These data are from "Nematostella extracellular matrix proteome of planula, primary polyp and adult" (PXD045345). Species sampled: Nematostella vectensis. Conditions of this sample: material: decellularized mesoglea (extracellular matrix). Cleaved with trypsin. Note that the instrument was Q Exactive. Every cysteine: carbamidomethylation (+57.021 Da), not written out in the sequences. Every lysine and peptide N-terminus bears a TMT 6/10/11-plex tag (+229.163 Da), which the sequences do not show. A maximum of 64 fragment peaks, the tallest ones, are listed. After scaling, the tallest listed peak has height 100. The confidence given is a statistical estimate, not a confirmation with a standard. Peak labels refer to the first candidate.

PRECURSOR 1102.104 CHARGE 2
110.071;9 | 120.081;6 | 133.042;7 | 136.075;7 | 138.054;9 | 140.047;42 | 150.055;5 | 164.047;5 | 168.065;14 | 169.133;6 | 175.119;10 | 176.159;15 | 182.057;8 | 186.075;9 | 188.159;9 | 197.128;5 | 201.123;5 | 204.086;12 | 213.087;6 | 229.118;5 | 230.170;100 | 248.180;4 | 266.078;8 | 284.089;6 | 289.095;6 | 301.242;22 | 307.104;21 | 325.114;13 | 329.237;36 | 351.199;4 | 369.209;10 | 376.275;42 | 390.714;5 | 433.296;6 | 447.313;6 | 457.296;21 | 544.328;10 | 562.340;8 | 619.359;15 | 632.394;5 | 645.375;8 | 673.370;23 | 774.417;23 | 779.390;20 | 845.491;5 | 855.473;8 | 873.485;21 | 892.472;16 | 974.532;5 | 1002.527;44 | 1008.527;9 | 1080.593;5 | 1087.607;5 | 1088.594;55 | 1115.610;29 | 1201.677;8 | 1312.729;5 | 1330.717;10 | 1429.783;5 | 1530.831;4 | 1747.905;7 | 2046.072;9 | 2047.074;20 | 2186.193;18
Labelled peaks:
| m/z | ion |
|---|---|
| 376.275 | y1 +K |
| 562.340 | y3 +GE |
| 619.359 | y4 +G |
| 779.390 | y5 +C |
| 892.472 | y6 +L |
| 1088.594 | y8 +PV |
| 1201.677 | y9 +L |
| 1330.717 | y10 +E |
| 1429.783 | y11 +V |
| 1530.831 | y12 +T |
| 329.237 | b1 +V |
| 457.296 | b2 +Q |
| 544.328 | b3 +S |
| 673.370 | b4 +E |
| 774.417 | b5 +T |
| 873.485 | b6 +V |
| 1002.527 | b7 +E |
| 1115.610 | b8 +L |
| 855.473 | b6-H2O |
| 301.242 | a1 |
| 645.375 | a4 |
| 845.491 | a6 |
| 974.532 | a7 |
| 169.133 | int(PV-CO) |
| 197.128 | int(PV) |
| 201.123 | int(TV) |
| 229.118 | int(VE) |
| 133.042 | imm C(cam) |
| 230.170 | whole tag |
Possible identities:
- VQSETVELPVLCGGEK [99%]
PTMs: only the fixed ones | Molecular formula: C90[13C]8H165N21[15N]2O31S | Protein match: Multifunctional fusion protein (NEMVEDRAFT_v1g186547, A7S7A5) | Taxon: Nematostella vectensis | Order not fixed by the main ion series: P9-V10, G14-E15